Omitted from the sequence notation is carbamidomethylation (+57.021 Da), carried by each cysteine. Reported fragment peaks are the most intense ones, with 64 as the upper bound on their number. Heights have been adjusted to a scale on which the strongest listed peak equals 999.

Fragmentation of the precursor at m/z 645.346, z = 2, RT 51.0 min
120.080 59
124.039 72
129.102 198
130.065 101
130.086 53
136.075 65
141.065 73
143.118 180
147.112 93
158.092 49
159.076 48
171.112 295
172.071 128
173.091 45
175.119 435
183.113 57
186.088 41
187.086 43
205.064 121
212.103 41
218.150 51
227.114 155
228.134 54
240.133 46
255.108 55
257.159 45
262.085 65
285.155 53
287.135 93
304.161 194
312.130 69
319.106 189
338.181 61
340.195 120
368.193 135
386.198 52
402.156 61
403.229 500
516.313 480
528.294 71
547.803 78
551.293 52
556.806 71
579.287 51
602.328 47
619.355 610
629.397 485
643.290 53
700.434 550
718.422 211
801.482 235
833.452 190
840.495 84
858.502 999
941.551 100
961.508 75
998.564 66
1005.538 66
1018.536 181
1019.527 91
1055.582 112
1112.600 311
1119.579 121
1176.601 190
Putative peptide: IGGGM[Oxidation]GTALIVER, 0.99
PTMs: oxidation on M5
Intensity explained: 67%
Backbone bonds with an ion: 12 of 12
Measured neutral mass: 1288.677 Da
Termini: one end was not made by the enzyme
Assigned peaks:
- y8, 858.50
- y6, 700.43
- y3, 403.23
- y5, 629.40
- y4, 516.31
- y1, 175.12
- y12-CH4SO, 1112.60
- b2, 171.11
- y7, 801.48
- y2, 304.16
- y12, 1176.60
- internal GGGM[Oxidation], 319.11
- a2, 143.12
- b5-CH4SO, 368.19
- internal GGG, 172.07
- y11, 1119.58
- internal GM[Oxidation], 205.06
- y11-CH4SO, 1055.58
- y2-NH3, 287.14
- y8-H2O, 840.50
- internal GT-H2O, 141.07
- y10-CH4SO, 998.56
- y9, 1005.54
- internal GGM[Oxidation], 262.09
- b3, 228.13
- b4, 285.16
- b8-H2O, 643.29
- y3-NH3, 386.20
- y11-H2O++, 551.29
- y1-NH3, 158.09
- internal GT, 159.08
- internal TA, 173.09
- a4, 257.16

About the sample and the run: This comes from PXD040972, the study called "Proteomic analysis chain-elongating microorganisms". Sample conditions: organism: Clostridium kluyveri-dominated enrichment culture; material: cell pellet; medium: mineral medium. The sample was digested using trypsin. These are HCD spectra acquired on Q Exactive.